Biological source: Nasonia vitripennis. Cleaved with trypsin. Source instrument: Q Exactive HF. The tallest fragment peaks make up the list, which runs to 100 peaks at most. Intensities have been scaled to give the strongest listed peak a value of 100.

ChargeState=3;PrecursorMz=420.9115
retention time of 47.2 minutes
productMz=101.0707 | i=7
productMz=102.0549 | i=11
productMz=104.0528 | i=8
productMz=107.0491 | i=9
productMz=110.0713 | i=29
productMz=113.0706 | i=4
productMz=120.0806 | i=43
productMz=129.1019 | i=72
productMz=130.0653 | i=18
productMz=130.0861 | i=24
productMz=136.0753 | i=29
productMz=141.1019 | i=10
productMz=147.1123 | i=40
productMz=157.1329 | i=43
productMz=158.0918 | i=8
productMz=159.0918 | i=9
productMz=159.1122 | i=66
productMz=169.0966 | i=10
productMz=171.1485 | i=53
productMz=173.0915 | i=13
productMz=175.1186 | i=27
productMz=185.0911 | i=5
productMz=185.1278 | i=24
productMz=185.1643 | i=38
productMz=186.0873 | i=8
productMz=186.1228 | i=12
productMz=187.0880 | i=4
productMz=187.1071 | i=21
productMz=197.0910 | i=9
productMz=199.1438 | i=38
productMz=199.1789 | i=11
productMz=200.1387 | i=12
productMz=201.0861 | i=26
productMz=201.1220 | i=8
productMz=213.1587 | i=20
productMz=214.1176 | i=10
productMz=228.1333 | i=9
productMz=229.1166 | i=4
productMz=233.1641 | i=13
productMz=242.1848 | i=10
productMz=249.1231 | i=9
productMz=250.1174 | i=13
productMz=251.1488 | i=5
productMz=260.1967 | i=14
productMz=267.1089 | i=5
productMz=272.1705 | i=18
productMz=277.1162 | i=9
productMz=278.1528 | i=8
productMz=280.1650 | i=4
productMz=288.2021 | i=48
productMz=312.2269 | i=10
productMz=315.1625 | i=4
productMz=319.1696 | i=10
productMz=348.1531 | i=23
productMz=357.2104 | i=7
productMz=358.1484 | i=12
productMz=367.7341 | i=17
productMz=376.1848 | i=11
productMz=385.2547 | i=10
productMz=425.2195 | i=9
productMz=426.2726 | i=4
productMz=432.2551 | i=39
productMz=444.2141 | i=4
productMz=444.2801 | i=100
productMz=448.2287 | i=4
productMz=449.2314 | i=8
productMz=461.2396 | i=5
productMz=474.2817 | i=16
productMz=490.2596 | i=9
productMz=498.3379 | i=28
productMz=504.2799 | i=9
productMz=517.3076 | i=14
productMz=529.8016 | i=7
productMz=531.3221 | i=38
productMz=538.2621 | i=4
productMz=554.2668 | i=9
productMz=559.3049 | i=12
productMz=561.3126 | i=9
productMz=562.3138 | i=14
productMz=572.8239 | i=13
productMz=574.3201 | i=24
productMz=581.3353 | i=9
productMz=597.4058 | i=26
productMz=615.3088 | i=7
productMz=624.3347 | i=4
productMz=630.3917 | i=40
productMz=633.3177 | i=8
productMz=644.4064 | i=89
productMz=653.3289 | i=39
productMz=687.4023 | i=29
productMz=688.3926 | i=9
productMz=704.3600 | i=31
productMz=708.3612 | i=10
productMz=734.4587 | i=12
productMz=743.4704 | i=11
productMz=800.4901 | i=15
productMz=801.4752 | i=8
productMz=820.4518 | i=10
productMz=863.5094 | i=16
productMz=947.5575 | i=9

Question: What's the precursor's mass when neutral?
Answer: That works out to 1259.713 Da: (m/z − 1.00728) × 3.

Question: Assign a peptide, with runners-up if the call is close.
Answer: {"LAEFIKDPSIK": "very high"}

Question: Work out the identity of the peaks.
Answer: Imm-E (102.0549), Imm-F (120.0806), y1-H2O (129.1019), y1-NH3 (130.0861), y1 (147.1123), a2 (157.1329), b2 (185.1278), y2-H2O (242.1848), y2 (260.1967), int AEF (348.1531), int IKD (357.2104), y4-H2O (426.2726), y4 (444.2801), b4 (461.2396), y8^2 (474.2817), int FIKD (504.2799), y9-H2O^2 (529.8016), y5 (559.3049), b5 (574.3201), y6 (687.4023), y7 (800.4901), y8 (947.5575)
Looks chimeric with: VVLVLSGR/2 at m/z 421.78, with y1 (175.1186), b2 (199.1438), b3 (312.2269), y3 (319.1696), y4 (432.2551), y5 (531.3221), y6 (644.4064)